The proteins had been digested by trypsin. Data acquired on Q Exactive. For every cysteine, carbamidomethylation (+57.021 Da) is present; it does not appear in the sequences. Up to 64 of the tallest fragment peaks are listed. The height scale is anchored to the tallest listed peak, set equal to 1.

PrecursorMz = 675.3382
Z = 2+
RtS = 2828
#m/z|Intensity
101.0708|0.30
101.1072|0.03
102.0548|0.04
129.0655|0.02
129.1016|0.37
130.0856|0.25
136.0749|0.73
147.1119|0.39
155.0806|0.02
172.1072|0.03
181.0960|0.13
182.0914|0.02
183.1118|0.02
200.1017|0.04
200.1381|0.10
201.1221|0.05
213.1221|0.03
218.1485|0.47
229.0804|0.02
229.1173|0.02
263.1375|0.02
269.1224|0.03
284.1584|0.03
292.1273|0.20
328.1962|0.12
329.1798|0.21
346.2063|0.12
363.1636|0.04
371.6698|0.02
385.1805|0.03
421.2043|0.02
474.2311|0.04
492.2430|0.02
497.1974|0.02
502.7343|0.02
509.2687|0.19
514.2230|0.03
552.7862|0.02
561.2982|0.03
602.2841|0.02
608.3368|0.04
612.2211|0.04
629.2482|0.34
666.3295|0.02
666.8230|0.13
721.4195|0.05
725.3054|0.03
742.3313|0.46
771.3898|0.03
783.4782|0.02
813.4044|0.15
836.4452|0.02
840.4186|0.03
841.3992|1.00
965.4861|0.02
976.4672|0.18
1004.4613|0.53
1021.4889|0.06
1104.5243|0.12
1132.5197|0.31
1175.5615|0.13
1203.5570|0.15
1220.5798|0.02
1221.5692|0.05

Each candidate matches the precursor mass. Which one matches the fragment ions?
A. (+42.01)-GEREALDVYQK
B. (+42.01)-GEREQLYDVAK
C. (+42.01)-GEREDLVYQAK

Final answer: C, (+42.01)-GEREDLVYQAK. How many b and y ions match? 9 for A, 11 for B and 22 for C.

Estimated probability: 0.99
Fragment annotation: imm Q (101.0708) | imm K (101.1072) | imm E (102.0548) | y1-H2O (129.1016) | y1-NH3 (130.0856) | imm Y (136.0749) | y1 (147.1119) | internal-QA-CO (172.1072) | internal-QA (200.1017) | y2-H2O (200.1381) | y2-NH3 (201.1221) | y2 (218.1485) | b2 (229.0804) | internal-DL (229.1173) | internal-VY (263.1375) | internal-YQ (292.1273) | y3-H2O (328.1962) | y3-NH3 (329.1798) | y3 (346.2063) | internal-YQA (363.1636) | b6++ (371.6698) | b3 (385.1805) | b7++ (421.2043) | y4-NH3 (492.2430) | b4-NH3 (497.1974) | b8++ (502.7343) | y4 (509.2687) | b4 (514.2230) | y9-NH3++ (552.7862) | y9++ (561.2982) | b10++ (602.2841) | y5 (608.3368) | b5-NH3 (612.2211) | b5 (629.2482) | prec-H2O++ (666.3295) | prec-NH3++ (666.8230) | y6 (721.4195) | b6-NH3 (725.3054) | b6 (742.3313) | a7 (813.4044) | y7 (836.4452) | b7 (841.3992) | y8 (965.4861) | a8 (976.4672) | b8 (1004.4613) | a9 (1104.5243) | b9 (1132.5197) | a10 (1175.5615) | b10 (1203.5570)